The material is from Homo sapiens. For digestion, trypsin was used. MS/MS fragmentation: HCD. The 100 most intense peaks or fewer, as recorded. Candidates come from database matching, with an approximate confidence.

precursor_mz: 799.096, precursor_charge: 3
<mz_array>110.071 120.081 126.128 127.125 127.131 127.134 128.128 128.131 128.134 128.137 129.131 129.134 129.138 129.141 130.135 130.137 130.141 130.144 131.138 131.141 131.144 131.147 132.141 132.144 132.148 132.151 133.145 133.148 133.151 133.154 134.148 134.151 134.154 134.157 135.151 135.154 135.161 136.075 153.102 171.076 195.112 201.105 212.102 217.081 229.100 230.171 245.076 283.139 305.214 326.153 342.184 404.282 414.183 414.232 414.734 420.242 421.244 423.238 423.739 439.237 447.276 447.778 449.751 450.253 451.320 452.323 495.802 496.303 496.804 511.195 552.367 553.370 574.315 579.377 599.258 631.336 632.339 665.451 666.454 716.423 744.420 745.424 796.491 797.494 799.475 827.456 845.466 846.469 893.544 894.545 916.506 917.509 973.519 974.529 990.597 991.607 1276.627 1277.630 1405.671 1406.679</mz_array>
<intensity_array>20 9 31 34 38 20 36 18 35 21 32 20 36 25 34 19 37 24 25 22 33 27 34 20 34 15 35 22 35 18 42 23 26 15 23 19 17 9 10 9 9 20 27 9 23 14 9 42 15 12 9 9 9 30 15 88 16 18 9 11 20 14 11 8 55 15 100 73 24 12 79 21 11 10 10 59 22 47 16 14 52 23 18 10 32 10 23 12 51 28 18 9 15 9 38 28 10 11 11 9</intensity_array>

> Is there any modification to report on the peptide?
Yes, the peptide has a TMTpro tag on the N-terminus and a TMTpro tag on K18.

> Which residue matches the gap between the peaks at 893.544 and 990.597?
Gap: 97.053 | Match: proline (P) | Residue mass: 97.053

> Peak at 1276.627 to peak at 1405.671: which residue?
The interval measures 129.044 and matches glutamate (E), residue mass 129.043.

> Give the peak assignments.
126.128 reporter ion
127.125 reporter ion
127.131 reporter ion
127.134 reporter ion
128.128 reporter ion
128.131 reporter ion
128.134 reporter ion
128.137 reporter ion
129.131 reporter ion
129.134 reporter ion
129.138 reporter ion
129.141 reporter ion
130.135 reporter ion
130.137 reporter ion
130.141 reporter ion
130.144 reporter ion
131.138 reporter ion
131.141 reporter ion
131.144 reporter ion
131.147 reporter ion
132.141 reporter ion
132.144 reporter ion
132.148 reporter ion
132.151 reporter ion
133.145 reporter ion
133.148 reporter ion
133.151 reporter ion
133.154 reporter ion
134.148 reporter ion
134.151 reporter ion
134.154 reporter ion
134.157 reporter ion
135.151 reporter ion
135.154 reporter ion
135.161 reporter ion
195.112 internal PP
201.105 internal PM-CO
212.102 internal PGG
217.081 internal TD
229.100 internal PM
245.076 internal DE
305.214 tag ion
326.153 internal PPM
342.184 internal PML
420.242 b1
421.244 b1 13C
439.237 internal PPML
447.276 y5++
447.778 y5++ 13C
451.320 y1
452.323 y1 13C
495.802 y6++
496.303 y6++ 13C
496.804 y6++ 13C2
552.367 y2
553.370 y2 13C
574.315 b3
631.336 b4
632.339 b4 13C
665.451 y3
666.454 y3 13C
716.423 a5
744.420 b5
745.424 b5 13C
796.491 y4
797.494 y4 13C
827.456 b6-H2O
845.466 b6
846.469 b6 13C
893.544 y5
894.545 y5 13C
916.506 b7
917.509 b7 13C
973.519 b8
974.529 b8 13C
990.597 y6
991.607 y6 13C
1276.627 b11
1277.630 b11 13C
1405.671 b12
1406.679 b12 13C

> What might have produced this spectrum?
(+304.21)-DPGGITAGSTDEPPMLTK(+304.21)
Confidence: 99%